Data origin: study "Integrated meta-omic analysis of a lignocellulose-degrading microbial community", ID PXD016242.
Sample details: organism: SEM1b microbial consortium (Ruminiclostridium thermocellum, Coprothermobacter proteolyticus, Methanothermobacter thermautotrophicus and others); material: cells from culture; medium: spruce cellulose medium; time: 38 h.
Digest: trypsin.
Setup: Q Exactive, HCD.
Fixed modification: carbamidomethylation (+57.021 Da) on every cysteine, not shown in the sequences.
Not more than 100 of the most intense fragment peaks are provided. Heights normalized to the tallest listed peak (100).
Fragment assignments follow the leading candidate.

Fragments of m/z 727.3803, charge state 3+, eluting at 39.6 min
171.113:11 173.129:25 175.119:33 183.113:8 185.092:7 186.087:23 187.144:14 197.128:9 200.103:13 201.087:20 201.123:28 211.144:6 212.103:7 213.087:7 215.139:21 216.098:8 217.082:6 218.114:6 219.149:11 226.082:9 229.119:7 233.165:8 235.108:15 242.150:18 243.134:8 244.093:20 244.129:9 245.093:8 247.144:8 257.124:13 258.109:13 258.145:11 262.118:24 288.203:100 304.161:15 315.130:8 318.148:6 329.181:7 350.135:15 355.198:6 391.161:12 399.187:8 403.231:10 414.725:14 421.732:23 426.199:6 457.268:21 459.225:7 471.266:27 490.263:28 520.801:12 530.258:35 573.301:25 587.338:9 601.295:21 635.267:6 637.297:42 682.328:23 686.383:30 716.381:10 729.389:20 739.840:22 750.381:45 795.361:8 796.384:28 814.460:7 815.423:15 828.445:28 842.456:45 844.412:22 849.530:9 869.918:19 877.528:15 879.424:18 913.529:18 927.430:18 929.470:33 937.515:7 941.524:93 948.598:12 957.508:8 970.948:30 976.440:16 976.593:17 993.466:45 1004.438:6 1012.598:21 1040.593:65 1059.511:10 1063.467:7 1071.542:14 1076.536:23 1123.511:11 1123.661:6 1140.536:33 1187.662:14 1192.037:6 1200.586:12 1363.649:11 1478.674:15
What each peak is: 175.119 y1; 288.203 y2; 403.231 y3; 490.263 y4; 637.297 y5; 750.381 y6; 879.424 y7; 993.466 y8; 1140.536 y9; 171.113 b2; 318.148 b3; 587.338 b5; 842.456 b8; 421.732 b8++; 941.524 b9; 471.266 b9++; 1040.593 b10; 520.801 b10++; 1187.662 b11; 573.301 y5-CH4SO; 686.383 y6-CH4SO; 815.423 y7-CH4SO; 929.470 y8-CH4SO; 976.440 y8-NH3; 1076.536 y9-CH4SO; 1123.511 y9-NH3; 877.528 b9-CH4SO; 976.593 b10-CH4SO; 1123.661 b11-CH4SO; 814.460 a8; 913.529 a9; 1012.598 a10; 258.145 int SAV; 355.198 int PSAV; 391.161 int FNE
Interpretation: LGM(ox)LRPSAVVFNELM(ox)SDIR
Confidence in the match: 99%
Mods: oxidation on M3 and oxidation on M15
Chemical formula: C94H158N26O29S2
Mass error: +2.8 ppm
Matched intensity: 51%
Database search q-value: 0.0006
Protein: Methyl-accepting chemotaxis sensory transducer (Cthe_3156, A3DK72)
Residues: 88-106
Residues the ladder does not order: L1-G2, L4-R5, P6-A8